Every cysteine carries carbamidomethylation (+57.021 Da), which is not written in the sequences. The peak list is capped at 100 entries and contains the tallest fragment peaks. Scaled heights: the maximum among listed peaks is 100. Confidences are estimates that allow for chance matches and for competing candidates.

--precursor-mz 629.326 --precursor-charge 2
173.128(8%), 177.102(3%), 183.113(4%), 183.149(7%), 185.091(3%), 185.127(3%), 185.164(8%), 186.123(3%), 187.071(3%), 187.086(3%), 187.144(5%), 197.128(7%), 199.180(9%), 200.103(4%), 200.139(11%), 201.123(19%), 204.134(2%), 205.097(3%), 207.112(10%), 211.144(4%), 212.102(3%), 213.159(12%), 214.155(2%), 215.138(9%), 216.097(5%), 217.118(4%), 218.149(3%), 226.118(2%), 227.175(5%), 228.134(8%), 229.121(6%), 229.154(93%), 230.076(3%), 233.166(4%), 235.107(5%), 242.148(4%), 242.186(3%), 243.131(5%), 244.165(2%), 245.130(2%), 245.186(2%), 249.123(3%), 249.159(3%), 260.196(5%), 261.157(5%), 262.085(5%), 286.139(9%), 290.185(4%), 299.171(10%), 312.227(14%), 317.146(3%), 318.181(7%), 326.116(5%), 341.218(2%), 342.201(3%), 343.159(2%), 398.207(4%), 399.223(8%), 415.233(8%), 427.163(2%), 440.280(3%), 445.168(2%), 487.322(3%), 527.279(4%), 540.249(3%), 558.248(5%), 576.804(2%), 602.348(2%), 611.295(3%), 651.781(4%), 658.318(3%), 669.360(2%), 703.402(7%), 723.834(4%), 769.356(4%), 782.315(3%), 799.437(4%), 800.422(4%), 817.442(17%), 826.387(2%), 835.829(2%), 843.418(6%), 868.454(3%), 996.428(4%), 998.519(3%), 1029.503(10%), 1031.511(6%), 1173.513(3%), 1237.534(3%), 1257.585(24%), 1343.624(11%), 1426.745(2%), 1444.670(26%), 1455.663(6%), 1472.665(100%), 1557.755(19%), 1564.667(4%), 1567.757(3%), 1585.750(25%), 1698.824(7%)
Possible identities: {"VAQLDTSQWPL": 0.55}
Neutral mass: 1256.637 Da
Peak labels: 229.154 [y2]; 415.233 [y3]; 299.171 [b3]; 527.279 [b5]; 843.418 [b8]; 1029.503 [b9]; 211.144 [y2-18]; 826.387 [b8-17]

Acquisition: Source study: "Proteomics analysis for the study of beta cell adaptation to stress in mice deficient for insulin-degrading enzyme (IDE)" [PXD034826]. The sample analysed here came from Mus musculus. Sample details: strain: NOD; material: pancreatic islets. Proteins were cut into peptides with trypsin. The spectra were recorded on timsTOF. Fragment peaks have been charge-reduced to 1+ wherever their charge could be determined.